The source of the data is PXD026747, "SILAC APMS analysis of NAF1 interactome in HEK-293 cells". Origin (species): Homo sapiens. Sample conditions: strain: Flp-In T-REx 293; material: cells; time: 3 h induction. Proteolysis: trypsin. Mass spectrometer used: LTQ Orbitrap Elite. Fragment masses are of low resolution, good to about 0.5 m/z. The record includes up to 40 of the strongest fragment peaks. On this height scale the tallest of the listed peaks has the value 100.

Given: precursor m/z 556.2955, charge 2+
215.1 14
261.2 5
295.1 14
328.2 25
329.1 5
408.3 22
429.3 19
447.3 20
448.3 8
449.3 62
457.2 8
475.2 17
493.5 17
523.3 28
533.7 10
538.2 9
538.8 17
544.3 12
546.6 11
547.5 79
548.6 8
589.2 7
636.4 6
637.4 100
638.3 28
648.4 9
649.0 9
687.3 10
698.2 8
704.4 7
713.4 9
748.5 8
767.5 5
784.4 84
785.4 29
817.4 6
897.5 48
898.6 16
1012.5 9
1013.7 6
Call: VDLFNDLNR[Label:13C(6)]
Probability: 99%
Mods: a heavy SILAC label on R9 | Chemical formula: C42[13C]6H76N14O16 | Theoretical neutral mass: 1110.5765 Da | Source protein: C2 domain-containing protein 5 (C2CD5, Q86YS7) | Protein positions: 128-136 | Stretches of unproven order: N8-R9
What each peak is: [(215.1, "b2"), (295.1, "y2"), (328.2, "b3"), (408.3, "y3"), (447.3, "a4"), (449.3, "y7(2+)"), (457.2, "b4-H2O"), (475.2, "b4"), (523.3, "y4"), (547.5, "precursor-H2O(2+)"), (589.2, "b5"), (637.4, "y5"), (638.3, "y5 isotope"), (687.3, "b6-NH3"), (704.4, "b6"), (767.5, "y6-NH3"), (784.4, "y6"), (785.4, "y6 isotope"), (817.4, "b7"), (897.5, "y7"), (898.6, "y7 isotope"), (1012.5, "y8"), (1013.7, "y8 isotope")]